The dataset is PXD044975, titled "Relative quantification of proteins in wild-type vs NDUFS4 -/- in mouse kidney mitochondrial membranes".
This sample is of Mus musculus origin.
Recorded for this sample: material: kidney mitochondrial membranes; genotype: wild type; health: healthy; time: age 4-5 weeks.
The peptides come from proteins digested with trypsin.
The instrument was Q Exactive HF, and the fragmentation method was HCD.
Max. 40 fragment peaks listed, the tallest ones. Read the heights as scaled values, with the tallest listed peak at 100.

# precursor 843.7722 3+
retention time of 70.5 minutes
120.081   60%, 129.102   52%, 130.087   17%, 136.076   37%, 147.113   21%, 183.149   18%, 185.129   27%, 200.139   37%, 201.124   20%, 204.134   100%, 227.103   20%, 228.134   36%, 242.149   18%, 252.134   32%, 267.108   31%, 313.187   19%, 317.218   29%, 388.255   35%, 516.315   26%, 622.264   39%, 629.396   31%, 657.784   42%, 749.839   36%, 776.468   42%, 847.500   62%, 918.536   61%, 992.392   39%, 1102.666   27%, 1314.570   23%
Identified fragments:
mz,ion
204.134,y2
847.500,y8
918.536,y9
120.081,imm(F)
129.102,y1-H2O
776.468,y7
657.784,b13++
622.264,b12++
992.392,b9
749.839,b15++
388.255,y4
252.134,int GPP
629.396,y6
267.108,b2
317.218,y3
1102.666,y11
185.129,int AI
516.315,y5
1314.570,b13
147.113,y1
227.103,int EP
313.187,int LQA
242.149,int LQ
130.087,y1-NH3
ID: HEPPEETDGPPGAIALAAFLQALGK (prob. 99%)
Modified residues: none
Precursor mass error: +1.4 ppm
Explained intensity: 86%
Cleavages seen: 15 of 24
Source protein: D-glutamate cyclase, mitochondrial (Dglucy, Q8BH86)
Location: 346-370
Organism: Mus musculus
Neutral mass: 2528.295 Da
Peptide ends: one end was not made by the enzyme
Residues the ladder does not order: H1-E2, P3-G9, P10-G12